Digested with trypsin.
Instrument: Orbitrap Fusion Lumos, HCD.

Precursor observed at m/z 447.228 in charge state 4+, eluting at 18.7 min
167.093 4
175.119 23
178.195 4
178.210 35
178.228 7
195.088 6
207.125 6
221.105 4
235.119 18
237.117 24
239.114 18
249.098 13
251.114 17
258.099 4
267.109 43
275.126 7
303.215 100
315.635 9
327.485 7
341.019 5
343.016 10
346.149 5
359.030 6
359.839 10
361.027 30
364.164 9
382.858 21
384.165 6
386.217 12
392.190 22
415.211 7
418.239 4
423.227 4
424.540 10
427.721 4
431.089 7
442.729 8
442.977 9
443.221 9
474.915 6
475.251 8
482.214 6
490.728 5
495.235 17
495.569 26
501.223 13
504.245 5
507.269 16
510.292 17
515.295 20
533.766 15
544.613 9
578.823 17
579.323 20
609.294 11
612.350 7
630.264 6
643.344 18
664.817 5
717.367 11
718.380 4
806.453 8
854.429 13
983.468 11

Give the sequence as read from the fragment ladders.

The precursor at m/z 447.228 with charge 4+ has a neutral mass of 1784.883 Da.

Reading from the C-terminal end, the y series starts at water plus a proton (19.018):
y1 175.119: +156.101 = R
y2 303.215: +128.096 = K
y3 418.239: +115.024 = D
y4 515.295: +97.056 = P
y5 612.350: +97.055 = P
y7 806.453: +194.103 = perhaps P + P
Difference between MH+ and the last y ion: 979.44 = a gap, left open

b series, read from the N-terminus, beginning at a proton (1.007):
b2 267.109: +266.102 = a gap that fits E + H (order open)
b3 364.164: +97.055 = P
b4 501.223: +137.059 = H
b5 630.264: +129.041 = E

The complement of y 806.453 lies 350.18 from b 630.264: a gap, left open

So far the sequence reads [266.102 Da]PHE[350.18 Da][194.103 Da]PPDKR, with masses in place of the unread parts.

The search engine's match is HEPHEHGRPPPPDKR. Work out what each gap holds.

- HE: calculated 266.102, observed 266.102
- HGR: calculated 350.181, observed 350.18
- PP: calculated 194.106, observed 194.103
Its calculated mass is 1784.882 Da, and the precursor gives 1784.883.

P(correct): 99%
Marked peaks: HG-CO internal = 167.093 | y1 = 175.119 | HG internal = 195.088 | PH-CO internal = 207.125 | PH internal = 235.119 | a2 = 239.114 | b2-H2O = 249.098 | b4++ = 251.114 | b2 = 267.109 | y2 = 303.215 | b5++ = 315.635 | b8+++ = 327.485 | b3-H2O = 346.149 | b9+++ = 359.839 | b3 = 364.164 | b6++ = 384.165 | y10+++ = 386.217 | b10+++ = 392.190 | y3 = 418.239 | b11+++ = 424.540 | precursor-H2O++++ = 442.729 | precursor-NH3++++ = 442.977 | y12+++ = 474.915 | y12+++ isotope = 475.251 | b8-NH3++ = 482.214 | b8++ = 490.728 | b13+++ = 495.235 | b13+++ isotope = 495.569 | b4 = 501.223 | PPPPD internal = 504.245 | y13+++ = 507.269 | y9++ = 510.292 | y4 = 515.295 | y10++ = 578.823 | y10++ isotope = 579.323 | y5 = 612.350 | b5 = 630.264 | y11++ = 643.344 | y7 = 806.453